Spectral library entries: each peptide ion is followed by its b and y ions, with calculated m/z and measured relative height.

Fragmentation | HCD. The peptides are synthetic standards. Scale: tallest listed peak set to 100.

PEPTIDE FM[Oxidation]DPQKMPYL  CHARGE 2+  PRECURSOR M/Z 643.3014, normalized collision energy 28
  (132.10 17) (y(1))
  (295.11 36) (b(2))
  (295.17 26) (y(2))
  (382.18 8) (b(6)²⁺)
  (392.22 87) (y(3))
  (410.14 52) (b(3))
  (438.74 4) (y(7)²⁺)
  (447.70 10) (b(7)²⁺)
  (496.22 31) (b(8)²⁺)
  (523.26 20) (y(4))
  (635.25 14) (b(5))
  (651.35 17) (y(5))
  (763.34 24) (b(6))
  (876.46 44) (y(7))
  (894.38 100) (b(7))
  (991.49 31) (y(8))
  (1138.53 3) (y(9))
  (1154.50 16) (b(9))

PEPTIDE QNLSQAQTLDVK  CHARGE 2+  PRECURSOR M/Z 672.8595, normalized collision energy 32
  (147.11 49) (y(1))
  (243.11 80) (b(2))
  (246.18 97) (y(2))
  (356.19 31) (b(3))
  (361.21 46) (y(3))
  (443.22 9) (b(4))
  (474.29 27) (y(4))
  (495.27 2) (y(9)²⁺)
  (571.28 3) (b(5))
  (575.34 50) (y(5))
  (642.32 4) (b(6))
  (703.40 34) (y(6))
  (770.38 2) (b(7))
  (774.44 97) (y(7))
  (902.49 36) (y(8))
  (989.53 100) (y(9))
  (1099.54 2) (b(10))
  (1102.61 38) (y(10))
  (1198.61 1) (b(11))
  (1216.65 8) (y(11))

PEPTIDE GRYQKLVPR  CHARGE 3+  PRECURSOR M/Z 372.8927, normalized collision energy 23
  (175.12 10) (y(1))
  (186.12 2) (y(3)²⁺)
  (214.13 7) (b(2))
  (242.67 7) (y(4)²⁺)
  (253.13 1) (b(4)²⁺)
  (272.17 66) (y(2))
  (306.71 7) (y(5)²⁺)
  (317.18 9) (b(5)²⁺)
  (371.24 100) (y(3))
  (373.72 63) (b(6)²⁺)
  (377.19 14) (b(3))
  (423.25 22) (b(7)²⁺)
  (452.27 3) (y(7)²⁺)
  (484.32 90) (y(4))
  (505.25 48) (b(4))
  (612.42 8) (y(5))
  (633.35 40) (b(5))
  (746.43 2) (b(6))

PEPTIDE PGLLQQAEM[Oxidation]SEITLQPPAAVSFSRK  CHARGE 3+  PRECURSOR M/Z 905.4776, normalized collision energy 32
  (155.08 3) (b(2))
  (268.17 7) (b(3))
  (381.25 8) (b(4))
  (481.77 10) (y(9)²⁺)
  (509.31 9) (b(5))
  (530.30 56) (y(10)²⁺)
  (537.31 1) (y(4))
  (624.35 6) (y(5))
  (637.37 9) (b(6))
  (708.40 11) (b(7))
  (723.41 4) (y(6))
  (794.45 4) (y(7))
  (837.45 9) (b(8))
  (865.49 4) (y(8))
  (962.54 23) (y(9))
  (984.48 9) (b(9))
  (1059.59 100) (y(10))
  (1071.51 4) (b(10))
  (1187.65 14) (y(11))
  (1200.56 19) (b(11))
  (1300.74 4) (y(12))
  (1313.64 7) (b(12))
  (1401.78 3) (y(13))
  (1414.69 4) (b(13))
  (1527.77 2) (b(14))
  (1655.83 1) (b(15))

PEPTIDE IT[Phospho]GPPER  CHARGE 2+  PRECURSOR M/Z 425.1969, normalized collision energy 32
  (175.12 27) (y(1))
  (249.64 52) (y(4)²⁺)
  (295.11 6) (b(2))
  (304.16 2) (y(2))
  (401.21 42) (y(3))
  (498.27 49) (y(4))
  (555.29 100) (y(5))

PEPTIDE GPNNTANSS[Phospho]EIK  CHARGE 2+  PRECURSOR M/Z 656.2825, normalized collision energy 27
  (147.11 73) (y(1))
  (155.08 32) (b(2))
  (260.20 63) (y(2))
  (269.12 31) (b(3))
  (383.17 59) (b(4))
  (484.22 35) (b(5))
  (555.25 13) (b(6))
  (556.24 19) (y(4))
  (627.77 26) (y(11)²⁺)
  (643.27 20) (y(5))
  (669.30 14) (b(7))
  (757.31 62) (y(6))
  (828.35 100) (y(7))
  (929.40 69) (y(8))
  (1043.44 45) (y(9))
  (1157.48 40) (y(10))

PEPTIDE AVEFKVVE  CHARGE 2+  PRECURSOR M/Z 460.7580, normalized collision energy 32
  (148.06 59) (y(1))
  (171.11 100) (b(2))
  (247.13 22) (y(2))
  (300.16 16) (b(3))
  (447.22 7) (b(4))
  (474.29 41) (y(4))
  (621.36 45) (y(5))
  (674.39 30) (b(6))
  (750.40 65) (y(6))
  (773.46 7) (b(7))

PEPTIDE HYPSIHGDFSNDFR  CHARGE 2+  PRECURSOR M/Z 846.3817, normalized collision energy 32
  (175.12 11) (y(1))
  (301.13 90) (b(2))
  (322.19 54) (y(2))
  (437.21 2) (y(3))
  (485.21 3) (b(4))
  (547.74 23) (y(9)²⁺)
  (598.30 4) (b(5))
  (604.28 2) (y(10)²⁺)
  (638.29 4) (y(5))
  (647.79 6) (y(11)²⁺)
  (696.32 47) (y(12)²⁺)
  (735.36 2) (b(6))
  (777.85 12) (y(13)²⁺)
  (785.36 25) (y(6))
  (900.38 6) (y(7))
  (907.41 4) (b(8))
  (957.41 30) (y(8))
  (1094.46 26) (y(9))
  (1207.55 5) (y(10))
  (1294.58 7) (y(11))
  (1370.58 6) (b(12))
  (1391.63 100) (y(12))
  (1554.70 3) (y(13))

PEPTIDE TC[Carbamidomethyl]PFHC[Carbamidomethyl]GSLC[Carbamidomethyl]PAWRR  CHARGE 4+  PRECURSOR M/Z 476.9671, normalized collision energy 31
  (175.12 13) (y(1))
  (262.09 23) (b(2))
  (343.20 6) (y(5)²⁺)
  (421.53 2) (y(10)³⁺)
  (423.21 5) (y(6)²⁺)
  (467.22 89) (y(11)³⁺)
  (479.76 5) (y(7)²⁺)
  (516.24 25) (y(12)³⁺)
  (523.27 6) (y(8)²⁺)
  (548.59 90) (y(13)³⁺)
  (551.78 46) (y(9)²⁺)
  (601.94 14) (y(14)³⁺)
  (631.80 100) (y(10)²⁺)
  (685.39 7) (y(5))
  (700.33 70) (y(11)²⁺)
  (773.86 25) (y(12)²⁺)
  (822.39 2) (y(13)²⁺)

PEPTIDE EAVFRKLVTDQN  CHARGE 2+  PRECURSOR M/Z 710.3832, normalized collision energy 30
  (133.06 19) (y(1))
  (201.09 48) (b(2))
  (261.12 66) (y(2))
  (300.16 30) (b(3))
  (376.15 24) (y(3))
  (422.76 6) (b(7)²⁺)
  (477.19 33) (y(4))
  (576.26 17) (y(5))
  (580.33 72) (b(10)²⁺)
  (603.32 17) (b(5))
  (610.34 13) (y(10)²⁺)
  (644.36 28) (b(11)²⁺)
  (645.86 20) (y(11)²⁺)
  (689.35 11) (y(6))
  (731.42 25) (b(6))
  (844.50 43) (b(7))
  (943.57 100) (b(8))
  (1044.62 29) (b(9))
  (1120.61 15) (y(9))
  (1159.65 74) (b(10))
  (1219.68 9) (y(10))

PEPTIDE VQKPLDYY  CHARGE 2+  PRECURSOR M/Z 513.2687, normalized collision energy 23
  (182.08 88) (y(1))
  (228.13 45) (b(2))
  (345.14 23) (y(2))
  (356.23 5) (b(3))
  (422.73 20) (b(7)²⁺)
  (463.73 11) (y(7)²⁺)
  (566.37 8) (b(5))
  (670.31 23) (y(5))
  (681.39 21) (b(6))
  (798.40 100) (y(6))
  (844.46 47) (b(7))
  (926.46 29) (y(7))

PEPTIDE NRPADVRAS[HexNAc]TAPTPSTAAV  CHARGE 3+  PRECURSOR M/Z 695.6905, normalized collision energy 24
  (118.09 5) (y(1))
  (189.12 39) (y(2))
  (260.16 4) (y(3))
  (545.29 36) (y(6))
  (554.27 21) (b(5))
  (770.89 100) (b(13)²⁺)
  (862.93 17) (b(15)²⁺)
  (913.46 37) (b(16)²⁺)
  (948.97 83) (b(17)²⁺)
  (984.49 32) (b(18)²⁺)